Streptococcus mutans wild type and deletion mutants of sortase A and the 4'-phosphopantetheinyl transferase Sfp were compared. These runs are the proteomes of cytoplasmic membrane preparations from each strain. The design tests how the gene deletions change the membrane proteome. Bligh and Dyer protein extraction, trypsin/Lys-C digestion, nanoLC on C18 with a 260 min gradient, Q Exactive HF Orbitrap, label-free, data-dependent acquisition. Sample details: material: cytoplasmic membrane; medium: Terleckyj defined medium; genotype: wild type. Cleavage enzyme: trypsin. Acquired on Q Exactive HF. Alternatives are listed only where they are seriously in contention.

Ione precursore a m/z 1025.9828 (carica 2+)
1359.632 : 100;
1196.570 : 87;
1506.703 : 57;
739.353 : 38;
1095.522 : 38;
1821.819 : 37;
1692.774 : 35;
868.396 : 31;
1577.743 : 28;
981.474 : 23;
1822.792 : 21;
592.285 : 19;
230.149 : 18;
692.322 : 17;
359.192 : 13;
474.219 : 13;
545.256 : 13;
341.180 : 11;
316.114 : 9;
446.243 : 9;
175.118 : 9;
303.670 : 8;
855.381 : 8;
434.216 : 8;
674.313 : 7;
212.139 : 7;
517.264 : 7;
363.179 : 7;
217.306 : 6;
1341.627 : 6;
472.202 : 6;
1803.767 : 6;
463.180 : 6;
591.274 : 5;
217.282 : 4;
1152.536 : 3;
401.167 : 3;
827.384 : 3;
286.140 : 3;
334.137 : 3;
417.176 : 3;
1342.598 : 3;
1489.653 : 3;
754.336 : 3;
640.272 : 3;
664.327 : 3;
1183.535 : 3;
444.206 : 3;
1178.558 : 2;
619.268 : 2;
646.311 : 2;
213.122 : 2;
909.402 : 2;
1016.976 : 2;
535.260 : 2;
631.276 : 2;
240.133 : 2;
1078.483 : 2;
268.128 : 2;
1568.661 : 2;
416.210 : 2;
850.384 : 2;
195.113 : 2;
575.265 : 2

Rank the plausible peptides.
* TKEDAFYTNLEFGTAGMR (0.99)

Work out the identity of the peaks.
y1 175.118 | b2-H2O 212.139 | b2-NH3 213.122 | b2 230.149 | int. EDA 316.114 | int. DAF 334.137 | b3-H2O 341.180 | b3 359.192 | y3 363.179 | y4 434.216 | int. KEDA 444.206 | int. EDAF 463.180 | b4 474.219 | a5 517.264 | y5 535.260 | b5 545.256 | y6-NH3 575.265 | y6 592.285 | a6 664.327 | b6-H2O 674.313 | b6 692.322 | y7 739.353 | y8-H2O 850.384 | b7 855.381 | y8 868.396 | y9 981.474 | parent-H2O^2 1016.976 | y10 1095.522 | y11-H2O 1178.558 | y11 1196.570 | y12-H2O 1341.627 | y12-NH3 1342.598 | y12 1359.632 | y13 1506.703 | y14 1577.743 | y15 1692.774 | y16 1821.819

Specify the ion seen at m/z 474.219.
Peak at m/z 474.219, assigned b4: the first 4 residues (TKED), charge 1+.

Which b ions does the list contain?
b2, b3, b4, b5, b6 and b7.

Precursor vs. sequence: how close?
The theoretical m/z is 1025.9806, which gives an error of +2.2 ppm.

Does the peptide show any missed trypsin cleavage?
1, on the C-terminal side of K2.